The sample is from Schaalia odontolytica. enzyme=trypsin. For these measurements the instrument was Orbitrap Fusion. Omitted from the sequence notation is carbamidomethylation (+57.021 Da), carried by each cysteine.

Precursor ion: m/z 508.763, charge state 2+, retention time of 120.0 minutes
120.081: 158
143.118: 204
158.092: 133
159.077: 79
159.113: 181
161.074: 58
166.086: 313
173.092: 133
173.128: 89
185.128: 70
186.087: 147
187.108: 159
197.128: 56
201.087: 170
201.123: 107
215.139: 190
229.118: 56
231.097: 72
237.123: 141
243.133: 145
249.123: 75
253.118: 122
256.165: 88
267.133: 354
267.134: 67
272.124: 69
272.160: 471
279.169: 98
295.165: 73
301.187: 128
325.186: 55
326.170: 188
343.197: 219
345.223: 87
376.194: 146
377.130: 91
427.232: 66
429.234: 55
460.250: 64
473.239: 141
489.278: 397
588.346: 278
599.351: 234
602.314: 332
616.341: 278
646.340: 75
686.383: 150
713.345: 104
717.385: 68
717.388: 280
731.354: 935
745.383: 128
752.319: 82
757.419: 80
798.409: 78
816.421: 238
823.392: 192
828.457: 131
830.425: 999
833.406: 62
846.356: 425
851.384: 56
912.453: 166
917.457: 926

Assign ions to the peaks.
y3 +GPK at 301.187; y6 +TAE at 602.314; y7 +E at 731.354; y8 +V at 830.425; y9 +S at 917.457; b2 +VS at 187.108; y7-H2O at 713.345; a2 at 159.113

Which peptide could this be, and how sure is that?
1. VSVETAEGPK, 90%

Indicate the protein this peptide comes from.
Fe-S cluster assembly ATPase SufC (sufC, A0A2I1I307), residues 11 to 20.